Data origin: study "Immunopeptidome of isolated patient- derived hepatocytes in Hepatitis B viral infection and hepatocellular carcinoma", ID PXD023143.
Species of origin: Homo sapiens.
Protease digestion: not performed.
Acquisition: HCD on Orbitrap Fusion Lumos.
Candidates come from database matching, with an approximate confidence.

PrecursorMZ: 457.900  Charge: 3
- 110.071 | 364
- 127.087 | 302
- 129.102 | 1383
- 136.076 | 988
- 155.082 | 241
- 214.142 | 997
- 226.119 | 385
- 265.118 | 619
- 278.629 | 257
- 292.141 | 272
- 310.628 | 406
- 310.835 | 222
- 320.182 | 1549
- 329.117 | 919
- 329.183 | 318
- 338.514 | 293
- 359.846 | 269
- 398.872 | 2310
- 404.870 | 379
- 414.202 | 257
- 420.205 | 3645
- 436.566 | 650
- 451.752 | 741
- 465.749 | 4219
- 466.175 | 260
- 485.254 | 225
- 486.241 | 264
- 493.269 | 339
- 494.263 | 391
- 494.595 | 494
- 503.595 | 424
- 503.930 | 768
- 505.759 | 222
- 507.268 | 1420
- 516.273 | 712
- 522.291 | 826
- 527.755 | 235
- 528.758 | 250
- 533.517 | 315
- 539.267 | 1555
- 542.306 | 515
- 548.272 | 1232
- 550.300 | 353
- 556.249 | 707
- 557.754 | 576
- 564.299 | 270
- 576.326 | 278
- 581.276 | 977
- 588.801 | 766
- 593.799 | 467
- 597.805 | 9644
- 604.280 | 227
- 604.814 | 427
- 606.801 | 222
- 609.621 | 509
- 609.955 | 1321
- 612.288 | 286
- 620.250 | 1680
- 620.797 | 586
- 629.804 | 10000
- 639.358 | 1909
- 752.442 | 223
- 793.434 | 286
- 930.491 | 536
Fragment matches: y2 at 329.117, y3 at 466.175, y5 at 620.250, y5++ at 310.628, y9++ at 581.276, y10++ at 629.804, y10+++ at 420.205, b6 at 752.442, b9++ at 522.291, y2-CH4SO at 265.118, y5-CH4SO at 556.249, y5-CH4SO++ at 278.629, y10-CH4SO++ at 597.805, y10-H2O++ at 620.797, prec-CH4SO+++ at 436.566, PGH internal at 292.141, QREK internal at 542.306, PQREK internal at 639.358, immonium H at 110.071, immonium Y at 136.076
Peptide: IPQREKPGHM[Oxidation]Y
Estimated probability: 99%
PTMs: oxidation on M10
Calculated mass: 1370.6765 Da
Cleavages seen: 5 of 10
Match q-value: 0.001